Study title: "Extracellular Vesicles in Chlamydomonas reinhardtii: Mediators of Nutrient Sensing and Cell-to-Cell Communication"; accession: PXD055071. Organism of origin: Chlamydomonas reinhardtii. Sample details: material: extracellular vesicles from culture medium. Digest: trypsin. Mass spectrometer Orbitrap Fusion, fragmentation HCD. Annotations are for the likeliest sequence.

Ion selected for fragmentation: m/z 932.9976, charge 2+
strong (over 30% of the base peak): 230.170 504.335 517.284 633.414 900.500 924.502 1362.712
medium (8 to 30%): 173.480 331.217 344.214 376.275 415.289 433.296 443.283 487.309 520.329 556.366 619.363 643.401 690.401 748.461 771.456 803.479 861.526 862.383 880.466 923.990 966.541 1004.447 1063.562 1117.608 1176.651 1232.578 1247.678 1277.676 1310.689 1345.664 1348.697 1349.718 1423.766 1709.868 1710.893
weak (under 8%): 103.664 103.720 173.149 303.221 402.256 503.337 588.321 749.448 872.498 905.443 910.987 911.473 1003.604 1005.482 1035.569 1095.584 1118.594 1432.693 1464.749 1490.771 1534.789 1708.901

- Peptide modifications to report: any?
  Yes: a TMT 6/10/11-plex tag on the N-terminus, carbamidomethylation on C5 and a TMT 6/10/11-plex tag on K14.

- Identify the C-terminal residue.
  It is lysine (K).

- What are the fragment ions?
  y1 +K[TMT6plex] = 376.28, y2 +G = 433.30, y3 +S = 520.33, y4 +L = 633.41, y6 +LD = 861.53, y8 +AA = 1003.60, y10 +C[Carbamidomethyl]N = 1277.68, y11 +A = 1348.70, y13 +AD = 1534.79, b1 +[TMT6plex]-T = 331.22, b2 +A = 402.26, b3 +D = 517.28, b4 +A = 588.32, b6 +C[Carbamidomethyl]N = 862.38, b10 = 1232.58, b11 +L = 1345.66, b12 +S = 1432.69, y2-H2O = 415.29, a1 = 303.22, precursor-H2O^2 = 923.99, tag ion = 230.17

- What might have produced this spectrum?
  [TMT6plex]-TADAC[Carbamidomethyl]NAALDLSGK[TMT6plex], 99%

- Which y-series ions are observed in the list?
  y1, y2, y3, y4, y6, y8, y10, y11 and y13.

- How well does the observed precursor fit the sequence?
  A theoretical m/z of 932.9956 puts the error at +2.2 ppm.

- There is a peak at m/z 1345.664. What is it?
  Ion: b11. m/z: 1345.664. Corresponds to the first 11 residues (TADACNAALDL), charge 1+.

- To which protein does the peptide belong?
  Uncharacterized protein (CHLRE_09g392867v5, A0A2K3DCH9), residues 956 to 969; the same sequence is also encoded elsewhere (other genes: 1).